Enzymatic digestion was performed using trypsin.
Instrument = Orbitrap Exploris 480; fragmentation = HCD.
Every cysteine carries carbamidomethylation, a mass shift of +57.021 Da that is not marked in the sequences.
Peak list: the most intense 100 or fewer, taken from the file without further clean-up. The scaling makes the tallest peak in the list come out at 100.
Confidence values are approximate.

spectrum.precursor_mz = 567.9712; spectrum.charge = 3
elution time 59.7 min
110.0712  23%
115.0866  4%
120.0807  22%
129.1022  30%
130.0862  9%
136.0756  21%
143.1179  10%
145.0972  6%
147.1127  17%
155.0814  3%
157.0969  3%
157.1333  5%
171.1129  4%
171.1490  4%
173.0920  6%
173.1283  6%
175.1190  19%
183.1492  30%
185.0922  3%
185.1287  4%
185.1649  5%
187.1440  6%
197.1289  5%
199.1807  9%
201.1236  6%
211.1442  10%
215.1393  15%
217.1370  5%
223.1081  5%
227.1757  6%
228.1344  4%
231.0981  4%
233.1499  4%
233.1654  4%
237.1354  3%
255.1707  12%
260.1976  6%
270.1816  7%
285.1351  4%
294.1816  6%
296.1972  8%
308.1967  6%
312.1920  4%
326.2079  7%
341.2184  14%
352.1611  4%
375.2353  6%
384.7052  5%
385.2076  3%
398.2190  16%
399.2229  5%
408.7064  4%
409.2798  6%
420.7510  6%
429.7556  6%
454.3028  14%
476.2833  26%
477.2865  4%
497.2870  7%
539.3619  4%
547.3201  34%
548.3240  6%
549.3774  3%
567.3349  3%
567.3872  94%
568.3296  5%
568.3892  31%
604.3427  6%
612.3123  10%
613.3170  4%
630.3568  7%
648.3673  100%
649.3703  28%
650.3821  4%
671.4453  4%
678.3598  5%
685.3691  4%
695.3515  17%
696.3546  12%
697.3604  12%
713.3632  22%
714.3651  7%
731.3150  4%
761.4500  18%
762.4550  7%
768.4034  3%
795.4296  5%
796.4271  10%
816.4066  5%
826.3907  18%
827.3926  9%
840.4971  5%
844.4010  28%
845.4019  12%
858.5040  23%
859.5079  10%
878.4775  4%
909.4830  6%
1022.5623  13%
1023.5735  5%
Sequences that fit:
- IFHVDTMPITATTVR [high, 99%]
PTMs: none
Explained intensity: 58%
Bond coverage: 11 of 14
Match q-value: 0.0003
Assignments: 648.37 = y6 | 547.32 = y5 | 183.15 = PI-CO internal | 844.40 = b7 | 649.37 = y6 isotope | 476.28 = y4 | 858.50 = y8 | 110.07 = immonium H | 713.36 = b6 | 120.08 = immonium F | 175.12 = y1 | 761.45 = y7 | 826.39 = b7-H2O | 695.35 = b6-H2O | 398.22 = b3 | 215.14 = IT internal | 845.40 = b7 isotope | 696.35 = b6-H2O isotope | 211.14 = PI internal | 859.51 = y8 isotope | 612.31 = b5 | 827.39 = b7-H2O isotope | 714.37 = b6 isotope | 630.36 = y6-H2O | 497.29 = b4 | 762.46 = y7 isotope | 548.32 = y5 isotope | 173.09 = TA internal | 201.12 = TV internal | 429.76 = y8^2 | 145.10 = TA-CO internal | 294.18 = PIT-H2O internal | 173.13 = TV-CO internal | 187.14 = IT-CO internal | 375.24 = y3 | 420.75 = y8-H2O^2 | 197.13 = IT-H2O internal | 816.41 = a7 | 840.50 = y8-H2O | 399.22 = b3 isotope | 477.29 = y4 isotope | 312.19 = PIT internal | 613.32 = b5 isotope | 352.16 = HVD internal | 233.17 = a2 | 285.14 = FH internal | 685.37 = a6 | 155.08 = TA-H2O internal | 237.14 = HV internal